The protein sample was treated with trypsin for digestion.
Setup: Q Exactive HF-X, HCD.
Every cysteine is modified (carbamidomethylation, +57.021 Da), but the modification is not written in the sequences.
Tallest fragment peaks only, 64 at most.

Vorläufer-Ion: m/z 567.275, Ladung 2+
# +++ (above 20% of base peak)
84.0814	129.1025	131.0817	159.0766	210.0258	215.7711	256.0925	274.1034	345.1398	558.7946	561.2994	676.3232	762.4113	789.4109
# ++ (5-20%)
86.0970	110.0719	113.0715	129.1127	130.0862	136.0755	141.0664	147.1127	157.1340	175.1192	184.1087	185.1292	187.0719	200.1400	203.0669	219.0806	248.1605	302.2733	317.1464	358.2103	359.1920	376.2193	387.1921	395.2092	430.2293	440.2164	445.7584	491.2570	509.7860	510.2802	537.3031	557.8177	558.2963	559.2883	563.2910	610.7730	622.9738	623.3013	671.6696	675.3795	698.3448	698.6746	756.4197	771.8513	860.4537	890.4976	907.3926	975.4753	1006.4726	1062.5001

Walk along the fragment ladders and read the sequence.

The neutral mass calculated from the precursor m/z 567.275 and charge 2+ is 1132.535 Da.

y series, read from the C-terminus, beginning at water plus a proton (19.018):
y1 147.1127: +128.0949 = K
y2 248.1605: +101.0478 = T
y3 376.2193: +128.0588 = Q
y5 561.2994: +185.0801 = a gap that fits A + N, or G + Q (order open)
y6 676.3232: +115.0238 = D
y7 789.4109: +113.0877 = L/I
y8 860.4537: +71.0428 = A
y9 975.4753: +115.0216 = D
y10 1062.5001: +87.0248 = S
Taking the last y ion from MH+ leaves 71.04 = A

b ladder (N-terminus first), start = proton (1.007):
b2 159.0766: +158.0693 = a gap that fits A + S, or G + T (order open)
b3 274.1034: +115.0268 = D
b4 345.1398: +71.0364 = A

These steps get as far as ASDALD<185.0801>QTK, leaving the gaps open. Leu and Ile weigh the same, so both are written L.

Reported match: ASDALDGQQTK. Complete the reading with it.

- GQ: calculated 185.080, observed 185.0801
Peptide mass: 1132.536 Da (calculated).

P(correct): 0.99
Peak identities:
ion	m/z
imm. K-NH3	84.08
imm. L/I	86.10
y1-H2O	129.10
y1-NH3	130.09
a2	131.08
b2-H2O	141.07
y1	147.11
internal AL-CO	157.13
b2	159.08
internal AL	185.13
internal DA	187.07
internal SD	203.07
y2	248.16
b3-H2O	256.09
b3	274.10
a4	317.15
b4	345.14
y3-H2O	358.21
y3-NH3	359.19
y3	376.22
y7²⁺	395.21
b5-H2O	440.22
y5	561.30
y6	676.32
y7	789.41
y8	860.45
y9	975.48
y10	1062.50